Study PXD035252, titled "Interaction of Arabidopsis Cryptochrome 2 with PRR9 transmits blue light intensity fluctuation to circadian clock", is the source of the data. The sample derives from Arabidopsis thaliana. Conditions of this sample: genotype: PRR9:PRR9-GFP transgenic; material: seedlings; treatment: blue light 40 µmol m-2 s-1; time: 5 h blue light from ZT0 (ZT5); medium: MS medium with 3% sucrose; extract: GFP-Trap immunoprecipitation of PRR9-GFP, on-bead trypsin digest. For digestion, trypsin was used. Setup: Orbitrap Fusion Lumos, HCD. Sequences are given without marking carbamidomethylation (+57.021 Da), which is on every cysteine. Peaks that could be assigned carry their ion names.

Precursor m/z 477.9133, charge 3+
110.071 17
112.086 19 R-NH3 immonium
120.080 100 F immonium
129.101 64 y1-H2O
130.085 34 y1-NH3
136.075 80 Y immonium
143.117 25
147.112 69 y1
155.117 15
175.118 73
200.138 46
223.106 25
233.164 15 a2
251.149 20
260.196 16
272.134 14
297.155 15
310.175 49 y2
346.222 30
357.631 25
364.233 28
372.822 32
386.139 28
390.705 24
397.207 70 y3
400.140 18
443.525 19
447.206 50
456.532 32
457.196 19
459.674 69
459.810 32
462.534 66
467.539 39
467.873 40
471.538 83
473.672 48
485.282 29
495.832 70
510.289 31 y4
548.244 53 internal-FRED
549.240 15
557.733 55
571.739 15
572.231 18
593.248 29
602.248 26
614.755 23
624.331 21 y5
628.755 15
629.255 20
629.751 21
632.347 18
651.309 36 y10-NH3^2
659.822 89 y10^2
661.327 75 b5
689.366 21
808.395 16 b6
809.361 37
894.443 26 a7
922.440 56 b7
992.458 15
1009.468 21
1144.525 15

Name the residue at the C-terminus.
K (lysine).

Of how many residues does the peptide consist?
Length: 11 residues.

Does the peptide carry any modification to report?
No modification to report.

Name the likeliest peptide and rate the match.
IFREDFNISYK
Match probability: 0.99